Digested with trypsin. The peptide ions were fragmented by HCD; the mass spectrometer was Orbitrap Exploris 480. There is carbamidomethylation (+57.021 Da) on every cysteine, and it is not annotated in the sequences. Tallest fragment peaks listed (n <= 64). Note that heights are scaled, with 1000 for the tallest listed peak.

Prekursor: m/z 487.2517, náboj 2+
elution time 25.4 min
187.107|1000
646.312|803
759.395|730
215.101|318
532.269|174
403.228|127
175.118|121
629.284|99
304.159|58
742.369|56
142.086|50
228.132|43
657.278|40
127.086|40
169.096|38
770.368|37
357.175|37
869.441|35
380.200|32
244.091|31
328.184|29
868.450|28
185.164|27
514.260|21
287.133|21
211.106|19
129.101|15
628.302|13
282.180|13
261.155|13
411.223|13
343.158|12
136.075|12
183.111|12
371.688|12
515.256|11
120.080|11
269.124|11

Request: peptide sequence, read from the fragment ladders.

The precursor m/z of 487.2517 at charge 2+ translates to a neutral mass of 972.489 Da.

y series, C-terminal end first, starting from the mass of water plus a proton (19.018):
y1 175.118: +156.100 = R
y2 304.159: +129.041 = E
y3 403.228: +99.069 = V
y4 532.269: +129.041 = E
y5 646.312: +114.043 = N
y6 759.395: +113.083 = L/I
Whole peptide (MH+) minus the last y ion: 214.10 = a gap that fits D + V (order open)

In the b series, reading runs from the N-terminus and begins at a proton (1.007):
b2 215.101: +214.094 = a gap that fits D + V (order open)
b3 328.184: +113.083 = L/I

Putting the steps together: {214.094}LNEVER. This is not a full sequence. I and L are not distinguished.

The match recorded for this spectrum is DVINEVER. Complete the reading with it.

Gap 214.094 -> DV (214.095)
The whole peptide comes to 972.488 Da, against 972.489 measured.

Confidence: confident, 99%
Fragment ions:
y1: 175.118
y2: 304.159
y3: 403.228
y4: 532.269
y5: 646.312
y6: 759.395
y6^2: 380.200
b2: 215.101
b3: 328.184
y2-NH3: 287.133
y4-H2O: 514.260
y5-H2O: 628.302
y5-NH3: 629.284
y6-NH3: 742.369
y6-NH3^2: 371.688
a2: 187.107
int(IN): 228.132
int(NE): 244.091
int(NEV): 343.158
int(INE): 357.175